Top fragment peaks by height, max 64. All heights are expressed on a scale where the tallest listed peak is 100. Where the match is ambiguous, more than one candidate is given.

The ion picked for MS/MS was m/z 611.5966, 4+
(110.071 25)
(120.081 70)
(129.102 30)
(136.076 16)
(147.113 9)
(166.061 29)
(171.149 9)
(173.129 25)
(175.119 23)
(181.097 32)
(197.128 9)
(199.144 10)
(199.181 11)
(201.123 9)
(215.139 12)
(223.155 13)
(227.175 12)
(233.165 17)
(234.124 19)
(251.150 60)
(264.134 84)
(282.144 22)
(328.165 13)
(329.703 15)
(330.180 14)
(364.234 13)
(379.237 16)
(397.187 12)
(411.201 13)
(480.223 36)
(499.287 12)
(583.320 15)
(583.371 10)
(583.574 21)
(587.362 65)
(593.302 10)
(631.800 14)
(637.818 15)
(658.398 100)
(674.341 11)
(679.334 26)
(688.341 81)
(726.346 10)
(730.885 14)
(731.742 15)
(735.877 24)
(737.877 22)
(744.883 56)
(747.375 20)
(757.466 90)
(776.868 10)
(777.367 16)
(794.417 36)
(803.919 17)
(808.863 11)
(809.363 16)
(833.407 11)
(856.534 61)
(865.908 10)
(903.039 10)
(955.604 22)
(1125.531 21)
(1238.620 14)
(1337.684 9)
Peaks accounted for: 110.071 is imm H, 171.149 is int VV-CO, 175.119 is y1, 197.128 is int TI-H2O, 199.144 is int VV, 215.139 is int TI, 223.155 is a2, 251.150 is b2, 329.703 is y6++, 364.234 is b3, 379.237 is y7++, 397.187 is b7++, 583.320 is y21++++, 583.574 is y21++++ iso1, 587.362 is y5, 637.818 is b11++, 658.398 is y6, 679.334 is b12-H2O++, 688.341 is b12++, 731.742 is y20+++, 735.877 is b13-H2O++, 744.883 is b13++, 757.466 is y7, 794.417 is b14++, 856.534 is y8, 903.039 is y17++, 955.604 is y9
Assignment: IHLDC(cam)PGRIPDTIVVVAGNKLR
Assignment confidence: confident
Alternatives: none
PTMs: carbamidomethylation on C5
Precursor mass error: +1.8 ppm
Intensity explained: 54%
Organism: Homo sapiens
Neutral mass: 2442.357 Da
Order not fixed by the main ion series: D4-C5, P6-G7, R8-D11, G18-L21

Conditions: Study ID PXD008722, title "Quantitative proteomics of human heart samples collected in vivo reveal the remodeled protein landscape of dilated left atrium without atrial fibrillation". The sample was taken from Homo sapiens. Sample conditions: material: right atrium biopsy; clinical group: mitral valve regurgitation; fraction: 6. Proteolytic enzyme: trypsin. Mass spectrometer: Q Exactive. Fragmentation method: HCD.